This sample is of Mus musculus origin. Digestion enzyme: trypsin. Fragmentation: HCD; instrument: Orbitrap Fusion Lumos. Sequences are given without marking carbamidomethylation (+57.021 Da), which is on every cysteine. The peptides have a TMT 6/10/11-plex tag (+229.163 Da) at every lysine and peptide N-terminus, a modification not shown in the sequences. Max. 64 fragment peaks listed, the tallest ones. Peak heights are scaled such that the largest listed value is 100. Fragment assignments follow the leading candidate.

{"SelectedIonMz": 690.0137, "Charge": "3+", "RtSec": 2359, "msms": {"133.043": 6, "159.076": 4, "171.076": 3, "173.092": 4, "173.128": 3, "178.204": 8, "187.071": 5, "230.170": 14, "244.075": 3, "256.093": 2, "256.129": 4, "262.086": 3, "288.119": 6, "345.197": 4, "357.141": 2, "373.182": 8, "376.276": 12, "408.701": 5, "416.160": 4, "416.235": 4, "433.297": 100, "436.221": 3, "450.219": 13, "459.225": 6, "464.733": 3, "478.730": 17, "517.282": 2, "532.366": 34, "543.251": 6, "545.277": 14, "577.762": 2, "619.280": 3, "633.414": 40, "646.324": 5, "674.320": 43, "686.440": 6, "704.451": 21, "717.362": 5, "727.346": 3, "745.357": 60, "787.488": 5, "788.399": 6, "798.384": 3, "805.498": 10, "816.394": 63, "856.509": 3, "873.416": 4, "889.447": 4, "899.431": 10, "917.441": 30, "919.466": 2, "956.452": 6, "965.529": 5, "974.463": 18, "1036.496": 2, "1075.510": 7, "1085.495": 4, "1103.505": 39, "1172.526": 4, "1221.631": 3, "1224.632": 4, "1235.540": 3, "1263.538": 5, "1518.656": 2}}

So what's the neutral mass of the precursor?
Multiplying (m/z − 1.00728) by 3 gives a neutral mass of 2067.019 Da.

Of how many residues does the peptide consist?
Residues: 16.

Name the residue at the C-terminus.
K, that is, lysine.

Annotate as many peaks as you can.
376.276 y1 +K, 433.297 y2 +G, 532.366 y3 +V, 633.414 y4 +T, 704.451 y5 +A, 805.498 y6 +T, 965.529 y7 +C, 345.197 b1 +D, 416.235 b2 +A, 545.277 b3 +E, 674.320 b4 +E, 745.357 b5 +A, 816.394 b6 +A, 917.441 b7 +T, 974.463 b8 +G, 1103.505 b9 +E, 1263.538 b10 +C, 686.440 y5-H2O, 787.488 y6-H2O, 727.346 b5-H2O, 798.384 b6-H2O, 899.431 b7-H2O, 956.452 b8-H2O, 1085.495 b9-H2O, 1518.656 b13-H2O, 517.282 a3, 646.324 a4, 717.362 a5, 788.399 a6, 889.447 a7, 1075.510 a9, 1235.540 a10, 159.076 internal TG, 173.092 internal AT, 187.071 internal GE, 244.075 internal CT-H2O, 262.086 internal CT, 288.119 internal TGE, 133.043 C(cam) immonium, 230.170 tag ion

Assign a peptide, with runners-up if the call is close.
1) DAEEAATGECTATVGK (confidence 99%)

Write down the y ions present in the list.
y1, y2, y3, y4, y5, y6 and y7.

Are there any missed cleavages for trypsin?
None were missed.

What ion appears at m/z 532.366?
m/z: 532.366 | Ion: y3 | Description: the last 3 residues (VGK), charge 1+

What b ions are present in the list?
b1, b2, b3, b4, b5, b6, b7, b8, b9 and b10.